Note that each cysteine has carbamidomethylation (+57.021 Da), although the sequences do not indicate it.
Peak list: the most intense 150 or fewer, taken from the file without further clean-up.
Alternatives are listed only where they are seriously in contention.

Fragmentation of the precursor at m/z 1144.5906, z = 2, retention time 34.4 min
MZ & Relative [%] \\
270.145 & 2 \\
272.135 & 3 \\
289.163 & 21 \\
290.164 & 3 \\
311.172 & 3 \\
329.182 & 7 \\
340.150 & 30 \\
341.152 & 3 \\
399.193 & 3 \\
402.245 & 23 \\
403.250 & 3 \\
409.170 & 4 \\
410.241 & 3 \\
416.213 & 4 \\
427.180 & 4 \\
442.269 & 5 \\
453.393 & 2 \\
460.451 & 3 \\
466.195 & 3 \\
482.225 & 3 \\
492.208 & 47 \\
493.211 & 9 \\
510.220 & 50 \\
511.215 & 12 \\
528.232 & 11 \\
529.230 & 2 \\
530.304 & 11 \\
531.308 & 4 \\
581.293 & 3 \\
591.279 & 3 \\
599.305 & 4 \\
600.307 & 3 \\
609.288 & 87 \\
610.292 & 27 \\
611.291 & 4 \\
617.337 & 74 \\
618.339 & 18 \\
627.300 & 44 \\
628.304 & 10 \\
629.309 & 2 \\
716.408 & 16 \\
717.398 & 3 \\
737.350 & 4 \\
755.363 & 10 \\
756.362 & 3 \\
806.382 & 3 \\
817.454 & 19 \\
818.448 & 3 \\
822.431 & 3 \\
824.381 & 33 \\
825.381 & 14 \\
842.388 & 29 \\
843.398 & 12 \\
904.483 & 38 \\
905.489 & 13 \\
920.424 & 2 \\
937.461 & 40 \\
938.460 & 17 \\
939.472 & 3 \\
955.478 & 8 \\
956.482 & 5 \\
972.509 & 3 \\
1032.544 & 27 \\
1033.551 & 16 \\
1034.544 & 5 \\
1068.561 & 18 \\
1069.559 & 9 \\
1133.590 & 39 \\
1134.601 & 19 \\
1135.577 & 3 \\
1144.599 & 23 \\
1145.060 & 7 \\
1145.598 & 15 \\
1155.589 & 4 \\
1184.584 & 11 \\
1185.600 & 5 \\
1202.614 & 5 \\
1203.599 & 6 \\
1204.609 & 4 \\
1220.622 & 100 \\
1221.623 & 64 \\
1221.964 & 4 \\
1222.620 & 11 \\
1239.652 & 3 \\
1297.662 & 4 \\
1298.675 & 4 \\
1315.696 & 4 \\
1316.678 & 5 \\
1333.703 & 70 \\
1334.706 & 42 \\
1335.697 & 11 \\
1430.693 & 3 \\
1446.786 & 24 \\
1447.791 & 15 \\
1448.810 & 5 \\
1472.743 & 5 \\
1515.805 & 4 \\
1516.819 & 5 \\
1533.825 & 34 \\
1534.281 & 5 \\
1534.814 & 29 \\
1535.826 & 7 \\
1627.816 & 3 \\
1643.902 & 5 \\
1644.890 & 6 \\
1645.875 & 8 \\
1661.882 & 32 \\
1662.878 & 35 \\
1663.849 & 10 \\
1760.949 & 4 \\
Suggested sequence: [-17.0265]-QVESTVQSLLSTQSTVSQLNR [confident]
PTMs: cyclisation to pyroglutamate on the N-terminus; Precursor error: +0.5 ppm; Backbone bonds with an ion: 17 of 20; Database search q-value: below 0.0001; Order not shown by the fragments: Q1-E3, N20-R21
Fragment assignments:
y2-NH3	272.135
y2	289.163
y2 iso1	290.164
internal TVQ-H2O	311.172
internal TVQ	329.182
b3	340.150
b3 iso1	341.152
y3	402.245
y3 iso1	403.250
b4-H2O	409.170
internal STVQ	416.213
b4	427.180
internal QSLL	442.269
b5-H2O	510.220
b5	528.232
b5 iso1	529.230
y4	530.304
y4 iso1	531.308
a6	599.305
b6-H2O	609.288
b6-H2O iso1	610.292
b6-H2O iso2	611.291
y5	617.337
y5 iso1	618.339
b6	627.300
b6 iso1	628.304
b6 iso2	629.309
y6	716.408
b7-H2O	737.350
b7	755.363
b7 iso1	756.362
y7	817.454
y15-H2O++	822.431
b8-H2O	824.381
b8-H2O iso1	825.381
b8	842.388
b8 iso1	843.398
y8	904.483
y8 iso1	905.489
b9-H2O	937.461
b9-H2O iso1	938.460
b9	955.478
b9 iso1	956.482
y9	1032.544
y9 iso1	1033.551
b10	1068.561
b10 iso1	1069.559
y10	1133.590
y10 iso1	1134.601
precursor-H2O++	1135.577
b11	1155.589
y11-H2O	1202.614
y11-NH3	1203.599
y11-NH3 iso1	1204.609
y11	1220.622
y11 iso1	1221.623
y11 iso2	1222.620
y12-H2O	1315.696
y12-NH3	1316.678
y12	1333.703
y12 iso1	1334.706
y13	1446.786
y13 iso1	1447.791
y14-H2O	1515.805
y14-H2O iso1	1516.819
y14	1533.825
y15	1661.882
y15 iso1	1662.878
y16	1760.949

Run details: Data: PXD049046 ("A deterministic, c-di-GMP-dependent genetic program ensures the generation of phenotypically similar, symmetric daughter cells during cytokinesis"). organism=Myxococcus xanthus. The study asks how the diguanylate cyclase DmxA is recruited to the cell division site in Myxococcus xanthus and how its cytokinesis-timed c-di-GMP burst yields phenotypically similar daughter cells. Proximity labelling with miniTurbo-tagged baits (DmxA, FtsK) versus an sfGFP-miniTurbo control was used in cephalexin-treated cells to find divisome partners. The sample: material: cells; treatment: biotin 100 µM and cephalexin 35 µg/ml; time: 4 h; medium: 1% CTT liquid medium; extract: streptavidin enrichment of biotinylated proteins, on-bead tryptic digest. Digest: trypsin. For these measurements the instrument was Orbitrap Exploris 480 and fragmentation was done by HCD.